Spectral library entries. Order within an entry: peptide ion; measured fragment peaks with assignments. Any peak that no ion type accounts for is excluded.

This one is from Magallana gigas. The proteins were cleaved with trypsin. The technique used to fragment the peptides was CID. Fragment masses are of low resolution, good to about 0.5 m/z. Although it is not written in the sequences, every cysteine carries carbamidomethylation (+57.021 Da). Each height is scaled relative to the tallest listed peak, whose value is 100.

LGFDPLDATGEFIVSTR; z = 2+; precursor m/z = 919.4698
363.25; 25.4 "y3"
433.21; 31.4 "b4"
434.20; 6.3 "b4 isotope"
462.31; 29.4 "y4"
463.30; 8.0 "y4 isotope"
575.32; 21.2 "y5"
643.36; 14.1 "b6"
644.32; 7.5 "b6 isotope"
694.56; 19.3 "y13-H2O^2+"
703.55; 100.0 "y13^2+"
722.40; 23.5 "y6"
723.45; 13.5 "y6 isotope"
740.35; 10.0 "b7-H2O"
758.36; 33.9 "b7"
759.37; 11.1 "b7 isotope"
761.08; 13.8 "y14^2+"
811.39; 5.5 "b8-H2O"
829.41; 32.9 "b8"
830.40; 12.5 "b8 isotope"
851.50; 13.8 "y7"
852.43; 8.8 "y7 isotope"
908.46; 61.5 "y8"
909.46; 28.4 "y8 isotope"
910.58; 32.2 "prec-H2O^2+"
930.50; 7.7 "b9"
1009.45; 72.4 "y9"
1010.47; 38.4 "y9 isotope"
1062.51; 5.6 "y10-H2O"
1080.47; 56.0 "y10"
1081.54; 40.7 "y10 isotope"
1116.47; 10.0 "b11"
1117.48; 5.1 "b11 isotope"
1195.56; 43.3 "y11"
1196.53; 29.2 "y11 isotope"
1263.55; 7.7 "b12"
1264.50; 6.6 "b12 isotope"
1308.62; 5.3 "y12"
1309.59; 5.2 "y12 isotope"
1358.65; 5.0 "b13-H2O"
1376.69; 13.2 "b13"
1377.69; 5.9 "b13 isotope"
1405.66; 76.7 "y13"
1406.69; 61.0 "y13 isotope"
1475.66; 15.9 "b14"
1476.68; 11.3 "b14 isotope"
Probability correct: 99%

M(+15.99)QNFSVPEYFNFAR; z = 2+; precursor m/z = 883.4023
507.31; 4.7 "y4"
537.33; 9.4 "b4"
624.35; 3.0 "b5"
654.42; 3.9 "y5"
705.37; 25.9 "b6-H2O"
723.38; 15.2 "b6"
724.38; 4.2 "b6 isotope"
817.32; 4.2 "y6"
1043.49; 100.0 "y8"
1044.51; 40.0 "y8 isotope"
1112.47; 5.3 "b9"
1142.54; 8.1 "y9"
1143.67; 4.1 "y9 isotope"
1229.63; 12.2 "y10"
1230.66; 5.7 "y10 isotope"
1376.64; 3.5 "y11"
1377.77; 2.8 "y11 isotope"
1490.87; 4.6 "y12"
Probability correct: 99%

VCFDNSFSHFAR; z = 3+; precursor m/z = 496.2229
260.18; 6.3 "b2"
483.47; 6.5 "y8^2+"
540.91; 6.7 "y9^2+"
614.49; 100.0 "y10^2+"
694.53; 21.9 "y11^2+"
Probability correct: 99%